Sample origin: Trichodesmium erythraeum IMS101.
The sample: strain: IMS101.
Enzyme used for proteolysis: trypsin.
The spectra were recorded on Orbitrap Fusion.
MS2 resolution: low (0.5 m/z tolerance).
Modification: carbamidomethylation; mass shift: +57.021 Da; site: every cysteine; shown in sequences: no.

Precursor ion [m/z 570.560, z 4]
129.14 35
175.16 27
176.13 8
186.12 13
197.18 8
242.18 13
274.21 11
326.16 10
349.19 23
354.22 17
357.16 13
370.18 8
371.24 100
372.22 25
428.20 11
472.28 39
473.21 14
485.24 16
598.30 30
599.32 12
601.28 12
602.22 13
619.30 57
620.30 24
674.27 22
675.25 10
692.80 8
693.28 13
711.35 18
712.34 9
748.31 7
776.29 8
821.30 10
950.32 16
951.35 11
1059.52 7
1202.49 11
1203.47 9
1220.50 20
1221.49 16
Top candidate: LKQDIIPNHPIDFEFTPVR
Chance of being right: 98%
Modified residues: none | Chemical formula: C106H163N27O29 | Theoretical neutral mass: 2278.2110 Da | Backbone bonds with an ion: 13 of 18 | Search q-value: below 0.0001 | Protein match: Cytochrome c oxidase subunit 2 (Tery_0278, Q119R4) | Protein's organism: Trichodesmium erythraeum | Measured neutral mass: 2278.211 Da | Order not shown by the fragments: L1-K2, P7-H9, P10-D12
Annotation: 175.16 y1+, 274.21 y2+, 371.24 y3+, 472.28 y4+, 619.30 y5+, 748.31 y6+, 1220.50 y10+, 242.18 b2+, 370.18 b3+, 485.24 b4+, 598.30 b5+, 711.35 b6+, 1059.52 b9+, 692.80 b12++, 601.28 y5-H2O+, 186.12 y3++ or b3++, 354.22 y3-NH3+ or b9+++, 372.22 y3+ M+1, 473.21 y4+ M+1, 599.32 b5+ M+1, 620.30 y5+ M+1, 712.34 b6+ M+1, 1221.49 y10+ M+1